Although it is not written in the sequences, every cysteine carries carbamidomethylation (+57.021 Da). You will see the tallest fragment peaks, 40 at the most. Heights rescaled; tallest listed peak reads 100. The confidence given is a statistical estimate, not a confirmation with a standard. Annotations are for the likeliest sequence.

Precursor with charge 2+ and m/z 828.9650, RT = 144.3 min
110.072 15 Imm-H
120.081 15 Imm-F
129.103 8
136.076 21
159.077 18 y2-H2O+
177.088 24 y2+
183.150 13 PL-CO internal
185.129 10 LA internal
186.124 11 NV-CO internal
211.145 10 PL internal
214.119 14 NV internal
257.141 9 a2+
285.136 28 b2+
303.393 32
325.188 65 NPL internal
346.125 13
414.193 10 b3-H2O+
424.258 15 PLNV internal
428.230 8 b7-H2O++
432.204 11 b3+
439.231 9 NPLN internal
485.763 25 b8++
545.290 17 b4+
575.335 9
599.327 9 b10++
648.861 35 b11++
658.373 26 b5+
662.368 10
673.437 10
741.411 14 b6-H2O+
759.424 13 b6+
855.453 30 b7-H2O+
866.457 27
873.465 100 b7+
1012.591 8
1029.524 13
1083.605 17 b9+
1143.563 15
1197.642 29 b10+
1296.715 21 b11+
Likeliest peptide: HFFLLTNPLNVLASA (99%)
Monoisotopic mass: 1655.9035 Da
Precursor mass error: +7.2 ppm
Explained intensity: 79%
Bond coverage: 11 of 14
From protein: Sideroflexin-1-3 (Sfxn1-3, Q9VN13)
Observed mass: 1655.915 Da
Cleavage: one end was not made by the enzyme
Residues whose order the peaks leave open: H1-F2, L12-A13, S14-A15

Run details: Organism of origin: Drosophila melanogaster. Digestion of the proteins employed trypsin. Ion dissociation was performed by HCD.